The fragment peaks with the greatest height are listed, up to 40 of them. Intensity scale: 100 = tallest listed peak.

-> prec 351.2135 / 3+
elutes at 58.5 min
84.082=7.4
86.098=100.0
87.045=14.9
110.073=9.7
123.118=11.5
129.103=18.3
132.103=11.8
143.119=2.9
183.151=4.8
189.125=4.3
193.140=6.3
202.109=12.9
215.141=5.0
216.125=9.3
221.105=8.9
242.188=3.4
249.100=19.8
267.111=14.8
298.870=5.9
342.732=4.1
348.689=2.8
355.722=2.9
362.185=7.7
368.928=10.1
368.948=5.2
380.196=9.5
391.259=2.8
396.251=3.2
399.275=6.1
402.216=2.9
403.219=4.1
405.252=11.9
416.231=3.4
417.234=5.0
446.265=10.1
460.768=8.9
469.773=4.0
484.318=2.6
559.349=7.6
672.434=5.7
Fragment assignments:
m/z 132.103: y(1)
m/z 189.125: y(2)
m/z 446.265: y(4)
m/z 559.349: y(5)
m/z 672.434: y(6)
m/z 405.252: y(7)²⁺
m/z 469.773: y(8)²⁺
m/z 380.196: b(3)
m/z 460.768: b(8)²⁺
m/z 362.185: b(3)-H2O
m/z 215.141: a(2)
m/z 242.188: internal LK
m/z 249.100: internal EH-H2O
m/z 267.111: internal EH
m/z 484.318: internal LLKE
m/z 84.082: immonium K-NH3
m/z 86.098: immonium L/I
m/z 110.073: immonium H
Plausible peptides: {"LEHLLKEGL": "near certain, 99%"}
PTMs: none
Formula: C48H82N12O14
Precursor error: +10.7 ppm
Intensity explained: 62%
Bonds covered: 7 of 8
Organism: Homo sapiens
Observed mass: 1050.619 Da
Order taken from the database: K6-E7

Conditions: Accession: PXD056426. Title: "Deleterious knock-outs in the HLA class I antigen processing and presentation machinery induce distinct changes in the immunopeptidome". Sample origin: Homo sapiens. Experimental condition: strain: HAP1; material: cultured cells; extract: HLA class I immunopeptides (W6/32 immunoprecipitation). No digest: the peptides were measured without adding a protease. For these measurements the instrument was Q Exactive HF and fragmentation was done by HCD.